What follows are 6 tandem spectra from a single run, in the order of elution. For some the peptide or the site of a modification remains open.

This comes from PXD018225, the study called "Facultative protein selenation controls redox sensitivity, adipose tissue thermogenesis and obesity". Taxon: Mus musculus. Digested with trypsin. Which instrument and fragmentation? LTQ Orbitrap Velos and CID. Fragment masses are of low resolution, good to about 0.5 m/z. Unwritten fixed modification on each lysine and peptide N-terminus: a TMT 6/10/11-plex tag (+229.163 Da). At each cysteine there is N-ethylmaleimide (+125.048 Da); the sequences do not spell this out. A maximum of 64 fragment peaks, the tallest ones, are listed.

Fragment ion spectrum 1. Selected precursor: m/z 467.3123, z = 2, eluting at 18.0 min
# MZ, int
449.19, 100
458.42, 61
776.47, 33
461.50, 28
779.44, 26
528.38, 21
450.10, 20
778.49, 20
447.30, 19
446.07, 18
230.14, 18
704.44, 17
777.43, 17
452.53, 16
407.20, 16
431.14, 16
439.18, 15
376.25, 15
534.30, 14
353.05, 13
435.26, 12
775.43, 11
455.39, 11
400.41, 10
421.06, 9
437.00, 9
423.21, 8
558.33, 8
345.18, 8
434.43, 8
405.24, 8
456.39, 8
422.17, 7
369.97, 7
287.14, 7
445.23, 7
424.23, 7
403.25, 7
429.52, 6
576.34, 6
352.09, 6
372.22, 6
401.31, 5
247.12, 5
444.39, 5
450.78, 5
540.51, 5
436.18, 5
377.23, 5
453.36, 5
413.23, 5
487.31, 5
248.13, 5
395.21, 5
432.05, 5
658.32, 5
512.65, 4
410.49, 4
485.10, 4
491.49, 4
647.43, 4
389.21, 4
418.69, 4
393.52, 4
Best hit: no peptide assigned

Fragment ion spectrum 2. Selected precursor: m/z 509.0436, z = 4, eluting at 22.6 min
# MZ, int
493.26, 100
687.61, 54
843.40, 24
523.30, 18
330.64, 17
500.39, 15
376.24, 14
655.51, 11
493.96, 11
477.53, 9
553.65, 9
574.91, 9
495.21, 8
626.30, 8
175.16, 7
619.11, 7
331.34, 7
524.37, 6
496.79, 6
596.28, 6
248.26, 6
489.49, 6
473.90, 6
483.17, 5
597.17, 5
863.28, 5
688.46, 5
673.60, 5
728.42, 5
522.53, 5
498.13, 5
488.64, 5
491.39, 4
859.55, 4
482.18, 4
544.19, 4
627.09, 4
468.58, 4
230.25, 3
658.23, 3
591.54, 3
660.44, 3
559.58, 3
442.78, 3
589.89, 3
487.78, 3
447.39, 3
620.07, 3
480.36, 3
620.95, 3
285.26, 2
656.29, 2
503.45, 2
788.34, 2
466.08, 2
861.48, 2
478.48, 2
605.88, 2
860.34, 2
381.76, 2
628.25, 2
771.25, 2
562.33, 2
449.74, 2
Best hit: unidentified

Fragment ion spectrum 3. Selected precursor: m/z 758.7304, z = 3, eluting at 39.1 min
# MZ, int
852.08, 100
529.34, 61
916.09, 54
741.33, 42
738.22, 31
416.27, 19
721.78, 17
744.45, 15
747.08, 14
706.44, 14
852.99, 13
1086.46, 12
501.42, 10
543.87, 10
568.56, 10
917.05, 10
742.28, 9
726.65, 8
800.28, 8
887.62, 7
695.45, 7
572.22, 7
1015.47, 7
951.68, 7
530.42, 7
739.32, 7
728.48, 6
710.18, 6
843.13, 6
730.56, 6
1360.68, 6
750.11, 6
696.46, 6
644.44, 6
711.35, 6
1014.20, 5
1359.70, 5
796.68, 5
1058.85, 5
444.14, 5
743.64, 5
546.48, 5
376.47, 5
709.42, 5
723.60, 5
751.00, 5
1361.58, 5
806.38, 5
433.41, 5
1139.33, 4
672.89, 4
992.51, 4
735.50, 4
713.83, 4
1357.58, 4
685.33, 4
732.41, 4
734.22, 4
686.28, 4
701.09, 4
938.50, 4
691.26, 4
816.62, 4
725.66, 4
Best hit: NREKTGESNCCVIL (35%) or something unlisted (65%)
Fragment assignments:
- y4+, 572.22
- y5+, 800.28
- b8+, 1360.68
- b9++, 738.22
- b10++, 852.08
- b10+++, 568.56
- b12++, 1015.47
- b8+ isotope, 1361.58

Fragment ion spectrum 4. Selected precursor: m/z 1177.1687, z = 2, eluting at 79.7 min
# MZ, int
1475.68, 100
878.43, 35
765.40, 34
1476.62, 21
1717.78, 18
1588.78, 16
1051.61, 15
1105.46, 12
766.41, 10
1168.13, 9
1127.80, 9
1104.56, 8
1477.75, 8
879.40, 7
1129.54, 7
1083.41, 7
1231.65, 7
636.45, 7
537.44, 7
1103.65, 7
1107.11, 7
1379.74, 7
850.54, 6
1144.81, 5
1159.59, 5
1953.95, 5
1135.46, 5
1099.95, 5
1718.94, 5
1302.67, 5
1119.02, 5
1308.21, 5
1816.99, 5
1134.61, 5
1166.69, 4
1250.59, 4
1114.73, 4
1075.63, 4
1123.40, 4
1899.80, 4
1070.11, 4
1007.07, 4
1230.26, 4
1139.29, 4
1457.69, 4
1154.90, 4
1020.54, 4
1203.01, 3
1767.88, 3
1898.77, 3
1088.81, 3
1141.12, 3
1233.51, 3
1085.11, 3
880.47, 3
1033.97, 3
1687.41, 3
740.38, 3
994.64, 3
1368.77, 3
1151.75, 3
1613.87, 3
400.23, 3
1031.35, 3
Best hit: no reliable match

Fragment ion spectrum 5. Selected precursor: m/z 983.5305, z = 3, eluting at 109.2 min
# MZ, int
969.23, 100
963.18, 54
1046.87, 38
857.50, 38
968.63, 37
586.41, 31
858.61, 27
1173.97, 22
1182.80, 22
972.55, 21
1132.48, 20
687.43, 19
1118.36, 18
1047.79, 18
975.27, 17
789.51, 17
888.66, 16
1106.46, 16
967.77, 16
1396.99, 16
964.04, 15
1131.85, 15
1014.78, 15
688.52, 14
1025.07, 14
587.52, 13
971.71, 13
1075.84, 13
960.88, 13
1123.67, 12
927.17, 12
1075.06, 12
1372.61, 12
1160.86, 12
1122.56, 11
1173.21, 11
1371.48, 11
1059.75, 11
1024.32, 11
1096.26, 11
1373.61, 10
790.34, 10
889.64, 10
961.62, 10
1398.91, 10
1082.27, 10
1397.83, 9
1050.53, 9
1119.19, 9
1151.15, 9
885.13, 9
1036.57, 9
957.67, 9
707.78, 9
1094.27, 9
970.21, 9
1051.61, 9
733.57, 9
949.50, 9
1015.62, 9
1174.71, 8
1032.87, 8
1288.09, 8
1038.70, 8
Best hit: no confident match

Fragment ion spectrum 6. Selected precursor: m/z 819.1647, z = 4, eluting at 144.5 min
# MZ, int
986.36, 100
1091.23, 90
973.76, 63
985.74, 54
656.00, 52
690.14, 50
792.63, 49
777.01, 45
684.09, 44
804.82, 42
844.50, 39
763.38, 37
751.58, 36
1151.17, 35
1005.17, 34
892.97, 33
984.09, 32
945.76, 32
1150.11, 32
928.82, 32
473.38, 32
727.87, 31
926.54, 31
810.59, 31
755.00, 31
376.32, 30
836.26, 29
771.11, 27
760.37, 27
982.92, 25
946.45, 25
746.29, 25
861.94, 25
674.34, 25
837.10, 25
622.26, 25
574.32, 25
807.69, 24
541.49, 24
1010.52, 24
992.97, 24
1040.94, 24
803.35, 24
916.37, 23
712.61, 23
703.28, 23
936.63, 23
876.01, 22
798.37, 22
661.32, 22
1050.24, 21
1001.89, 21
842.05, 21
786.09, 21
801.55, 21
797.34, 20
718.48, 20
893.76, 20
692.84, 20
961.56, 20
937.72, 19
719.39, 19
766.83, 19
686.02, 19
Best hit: SLSTFMNAMTASDYTIYPFSTQNPK (90%)
Modified residues: only the fixed ones; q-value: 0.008; Organism: Mus musculus; Order not shown by the fragments: S1-N7, A8-A11, S12-D13, Y14-T15, P18-N23
Fragment assignments:
- y1+, 376.32
- y2+, 473.38
- y8++, 574.32
- y9++, 656.00
- y10++, 712.61
- y12++, 844.50
- y14++, 945.76
- b7+, 1010.52
- b16++, 982.92
- y5-H2O+, 798.37